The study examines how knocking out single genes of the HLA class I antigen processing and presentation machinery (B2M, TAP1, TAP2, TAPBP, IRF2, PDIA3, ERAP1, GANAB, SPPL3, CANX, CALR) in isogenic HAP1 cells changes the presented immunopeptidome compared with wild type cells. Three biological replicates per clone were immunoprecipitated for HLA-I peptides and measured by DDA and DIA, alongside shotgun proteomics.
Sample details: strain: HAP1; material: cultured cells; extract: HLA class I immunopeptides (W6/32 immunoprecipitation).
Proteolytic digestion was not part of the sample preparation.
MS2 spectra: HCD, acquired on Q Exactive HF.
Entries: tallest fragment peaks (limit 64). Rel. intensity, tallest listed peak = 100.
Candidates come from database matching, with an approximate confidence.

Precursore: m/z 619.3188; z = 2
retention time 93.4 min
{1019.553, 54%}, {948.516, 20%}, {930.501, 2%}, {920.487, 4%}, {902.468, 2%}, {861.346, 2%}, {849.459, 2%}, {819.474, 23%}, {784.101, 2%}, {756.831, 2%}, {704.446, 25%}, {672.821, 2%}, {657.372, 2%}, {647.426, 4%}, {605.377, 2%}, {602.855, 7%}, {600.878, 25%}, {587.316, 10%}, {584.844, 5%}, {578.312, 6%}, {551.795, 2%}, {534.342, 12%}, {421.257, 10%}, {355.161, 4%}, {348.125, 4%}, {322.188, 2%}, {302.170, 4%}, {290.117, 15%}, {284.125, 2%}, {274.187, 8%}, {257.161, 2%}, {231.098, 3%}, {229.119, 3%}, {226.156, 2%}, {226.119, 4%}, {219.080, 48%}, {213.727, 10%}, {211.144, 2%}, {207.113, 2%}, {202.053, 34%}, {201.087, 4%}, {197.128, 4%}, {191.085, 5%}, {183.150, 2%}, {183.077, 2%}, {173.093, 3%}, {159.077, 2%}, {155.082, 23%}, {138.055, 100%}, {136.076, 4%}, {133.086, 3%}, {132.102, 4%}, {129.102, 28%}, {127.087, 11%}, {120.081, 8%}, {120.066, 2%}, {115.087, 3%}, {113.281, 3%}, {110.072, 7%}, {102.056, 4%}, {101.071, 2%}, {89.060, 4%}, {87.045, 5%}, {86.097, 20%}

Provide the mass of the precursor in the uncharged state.
Result 1236.623 Da; calc: (m/z − 1.00728) × 2.

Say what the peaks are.
86.097 is immonium L/I, 102.056 is immonium E, 120.081 is immonium F, 155.082 is b2-CH4SO, 173.093 is int(AE-CO), 183.077 is int(AE-H2O), 191.085 is a2, 201.087 is int(AE), 219.080 is b2, 226.119 is b3-CH4SO, 257.161 is y2-NH3, 274.187 is y2, 290.117 is b3, 348.125 is int(M[+15.9949]AE), 355.161 is b4-CH4SO, 421.257 is y3, 534.342 is y4, 587.316 is p-CH4SO++, 647.426 is y5, 704.446 is y6, 819.474 is y7, 930.501 is y8-H2O, 948.516 is y8, 1019.553 is y9

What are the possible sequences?
AM[+15.9949]AEDGLLFRV [0.99]

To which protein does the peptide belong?
Cationic amino acid transporter 3 (SLC7A3, Q8WY07), residues 362 to 372.